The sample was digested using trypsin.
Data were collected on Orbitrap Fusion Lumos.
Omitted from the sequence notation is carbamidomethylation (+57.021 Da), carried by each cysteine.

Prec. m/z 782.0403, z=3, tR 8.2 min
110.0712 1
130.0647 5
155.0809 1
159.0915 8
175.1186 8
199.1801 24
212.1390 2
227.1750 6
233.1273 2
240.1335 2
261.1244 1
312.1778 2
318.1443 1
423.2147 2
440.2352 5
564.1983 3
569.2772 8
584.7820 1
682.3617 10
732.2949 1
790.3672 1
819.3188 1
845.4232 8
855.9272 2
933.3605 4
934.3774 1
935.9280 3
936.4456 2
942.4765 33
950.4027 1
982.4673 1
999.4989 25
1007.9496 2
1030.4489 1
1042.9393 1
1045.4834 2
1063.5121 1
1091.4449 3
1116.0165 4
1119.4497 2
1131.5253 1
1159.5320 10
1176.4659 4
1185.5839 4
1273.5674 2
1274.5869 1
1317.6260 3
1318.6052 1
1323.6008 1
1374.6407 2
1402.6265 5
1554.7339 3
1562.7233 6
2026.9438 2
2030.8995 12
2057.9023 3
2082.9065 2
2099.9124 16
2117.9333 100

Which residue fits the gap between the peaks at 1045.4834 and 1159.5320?
Delta = 114.0486; match: asparagine (N) (residue mass 114.0429).

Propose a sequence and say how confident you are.
LISCCRPASNWGPYLEQHR
Reliability: confident, 99%

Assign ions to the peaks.
175.1186 y1 +R
312.1778 y2 +H
440.2352 y3 +Q
569.2772 y4 +E
682.3617 y5 +L
845.4232 y6 +Y
423.2147 y6++
942.4765 y7 +P
999.4989 y8 +G
1185.5839 y9 +W
1554.7339 y13
855.9272 y14++ +R
2030.8995 y16 +CC
2117.9333 y17 +S
1116.0165 y18++ +I
227.1750 b2 +LI
790.3672 b6
1045.4834 b9 +PAS
1159.5320 b10 +N
1402.6265 b12 +WG
982.4673 y8-NH3
584.7820 y9-NH3++
2099.9124 y17-H2O
199.1801 a2
1374.6407 a12
155.0809 GP internal
233.1273 PY-CO internal
261.1244 PY internal
318.1443 GPY internal
564.1983 SCCR internal
110.0712 imm H
159.0915 imm W